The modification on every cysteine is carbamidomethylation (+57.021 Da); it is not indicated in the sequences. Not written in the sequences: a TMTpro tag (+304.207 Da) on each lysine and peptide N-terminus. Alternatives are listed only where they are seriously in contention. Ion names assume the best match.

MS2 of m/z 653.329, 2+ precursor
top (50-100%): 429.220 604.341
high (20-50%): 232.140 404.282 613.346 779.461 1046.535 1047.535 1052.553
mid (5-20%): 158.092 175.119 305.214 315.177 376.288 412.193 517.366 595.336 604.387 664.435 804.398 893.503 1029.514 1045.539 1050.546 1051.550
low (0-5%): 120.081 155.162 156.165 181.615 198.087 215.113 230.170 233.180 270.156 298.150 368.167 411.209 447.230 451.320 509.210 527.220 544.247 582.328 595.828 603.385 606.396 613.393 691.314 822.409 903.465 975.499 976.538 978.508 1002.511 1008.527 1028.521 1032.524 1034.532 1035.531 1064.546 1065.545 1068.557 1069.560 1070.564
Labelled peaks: 175.119 (y1+) | 232.140 (y2+) | 404.282 (b1+) | 517.366 (b2+) | 664.435 (b3+) | 779.461 (b4+) | 893.503 (b5+) | 158.092 (y1-NH3+) | 215.113 (y2-NH3+) | 315.177 (y3-H3PO4+) | 429.220 (y4-H3PO4+) | 544.247 (y5-H3PO4+) | 691.314 (y6-H3PO4+) | 804.398 (y7-H3PO4+) | 976.538 (b6-H3PO4+) | 376.288 (a1+) | 604.341 (precursor-H3PO4++) | 120.081 (imm. F) | 305.214 (tag ion)
Leading candidate: VLFDNT(ph)GR
Confidence: secure, 99%
Not ruled out: none in contention
Molecular formula: C48[13C]7H90N13[15N]2O19P
Monoisotopic mass: 1304.6451 Da
Intensity explained: 54%
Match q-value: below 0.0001
Source protein: AP-1 complex subunit mu-1 (AP1M1, Q9BXS5)
Location: 218-225
Organism: Homo sapiens
Neutral mass: 1304.643 Da
Order not fixed by the main ion series: none

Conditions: Organism of origin: Homo sapiens. Sample conditions: strain: RPE1; material: cells; tmt mix: wild type and Cdh1 mutant, barasertib and untreated. The sample was digested using trypsin. How were the spectra acquired? On Orbitrap Eclipse, using HCD.